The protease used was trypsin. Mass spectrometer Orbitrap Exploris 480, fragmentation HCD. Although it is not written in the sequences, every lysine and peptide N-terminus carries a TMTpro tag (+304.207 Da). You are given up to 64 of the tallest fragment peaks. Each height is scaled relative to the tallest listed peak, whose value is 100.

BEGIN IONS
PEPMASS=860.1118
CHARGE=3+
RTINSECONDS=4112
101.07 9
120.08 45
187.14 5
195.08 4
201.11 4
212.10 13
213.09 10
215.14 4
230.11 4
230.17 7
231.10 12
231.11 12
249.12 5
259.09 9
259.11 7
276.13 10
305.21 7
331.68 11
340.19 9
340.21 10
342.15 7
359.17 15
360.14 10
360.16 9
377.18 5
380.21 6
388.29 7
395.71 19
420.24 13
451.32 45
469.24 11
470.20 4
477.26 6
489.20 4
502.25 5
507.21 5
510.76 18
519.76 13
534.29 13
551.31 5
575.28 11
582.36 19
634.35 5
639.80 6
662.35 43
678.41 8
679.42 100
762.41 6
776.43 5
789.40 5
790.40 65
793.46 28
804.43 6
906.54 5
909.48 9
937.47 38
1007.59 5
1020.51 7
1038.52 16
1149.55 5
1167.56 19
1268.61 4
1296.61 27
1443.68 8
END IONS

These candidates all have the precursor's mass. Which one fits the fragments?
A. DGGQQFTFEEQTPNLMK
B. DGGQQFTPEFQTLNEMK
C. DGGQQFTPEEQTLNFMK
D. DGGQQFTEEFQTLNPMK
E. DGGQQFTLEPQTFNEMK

Answer: D

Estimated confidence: 99%
Peak assignments: 451.32 y1; 582.36 y2; 679.42 y3; 340.21 y3(2+); 793.46 y4; 906.54 y5; 1007.59 y6; 420.24 b1; 477.26 b2; 534.29 b3; 662.35 b4; 790.40 b5; 937.47 b6; 1038.52 b7; 1167.56 b8; 1296.61 b9; 1443.68 b10; 776.43 y4-NH3; 1020.51 b7-H2O; 1149.55 b8-H2O; 634.35 a4; 762.41 a5; 909.48 a6; 1268.61 a9; 187.14 int. TL-CO; 212.10 int. NP; 213.09 int. TE-H2O; 215.14 int. TL; 230.11 int. QT; 231.10 int. TE; 231.11 int. FT-H2O; 249.12 int. FT; 259.09 int. EE; 276.13 int. QF; 359.17 int. QFT-H2O; 360.14 int. TEE; 377.18 int. QFT; 507.21 int. FTEE; 101.07 immonium Q; 120.08 immonium F; 305.21 intact tag